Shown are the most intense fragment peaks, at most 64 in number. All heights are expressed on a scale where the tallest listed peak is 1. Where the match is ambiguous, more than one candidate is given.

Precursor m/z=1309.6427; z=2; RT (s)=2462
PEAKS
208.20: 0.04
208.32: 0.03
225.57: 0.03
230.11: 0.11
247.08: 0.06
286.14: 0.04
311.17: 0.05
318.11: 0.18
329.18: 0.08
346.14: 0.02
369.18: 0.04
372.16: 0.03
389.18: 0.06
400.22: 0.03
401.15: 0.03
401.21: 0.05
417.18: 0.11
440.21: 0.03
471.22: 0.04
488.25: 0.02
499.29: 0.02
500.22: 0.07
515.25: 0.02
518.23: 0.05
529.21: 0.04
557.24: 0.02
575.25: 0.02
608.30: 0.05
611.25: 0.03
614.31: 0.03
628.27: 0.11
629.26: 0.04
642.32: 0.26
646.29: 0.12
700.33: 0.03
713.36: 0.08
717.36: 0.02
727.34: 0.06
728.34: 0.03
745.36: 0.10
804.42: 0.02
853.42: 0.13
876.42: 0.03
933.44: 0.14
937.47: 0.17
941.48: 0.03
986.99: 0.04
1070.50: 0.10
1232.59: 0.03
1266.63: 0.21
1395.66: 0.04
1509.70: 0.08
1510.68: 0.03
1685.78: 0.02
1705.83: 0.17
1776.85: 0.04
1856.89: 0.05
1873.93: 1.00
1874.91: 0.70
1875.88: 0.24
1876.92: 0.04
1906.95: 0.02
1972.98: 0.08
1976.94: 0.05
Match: MDAVTQVPAPVNEPVHGYAPGSPER
Chance of being right: 99%
Runners-up: none close
Modifications: none; Calculated mass: 2617.2595 Da; Bond coverage: 18 of 24; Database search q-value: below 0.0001; Protein: L-glutamate gamma-semialdehyde dehydrogenase (pruA, A0ABY6IC57); Location: 1-25; Protein's organism: Streptomyces peucetius; Observed mass: 2617.271 Da; Residues the ladder does not order: M1-D2, P10-V11, P14-V15, P20-G21, P23-R25
Identified fragments: 401.21 is y3, 488.25 is y4, 642.32 is y6, 713.36 is y7, 876.42 is y8, 933.44 is y9, 1070.50 is y10, 1266.63 is y12, 1395.66 is y13, 1509.70 is y14, 1705.83 is y16, 853.42 is y16^2, 1776.85 is y17, 1873.93 is y18, 937.47 is y18^2, 1972.98 is y19, 986.99 is y19^2, 247.08 is b2, 318.11 is b3, 417.18 is b4, 518.23 is b5, 646.29 is b6, 745.36 is b7, 1976.94 is b19, 471.22 is y4-17, 1856.89 is y18-17, 500.22 is b5-18, 628.27 is b6-18, 629.26 is b6-17, 727.34 is b7-18, 728.34 is b7-17, 389.18 is a4, 717.36 is a7, 230.11 is internal-TQ, 286.14 is internal-DAV, 311.17 is internal-PVN, 329.18 is internal-VTQ, 400.22 is internal-AVTQ, 440.21 is internal-PVNE, 608.30 is internal-PAPVNE

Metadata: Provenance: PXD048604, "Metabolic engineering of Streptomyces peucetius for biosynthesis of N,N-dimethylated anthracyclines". Organism: Streptomyces peucetius subsp. caesius. Digestion was done with trypsin. Instrument: Q Exactive HF; fragmentation: HCD.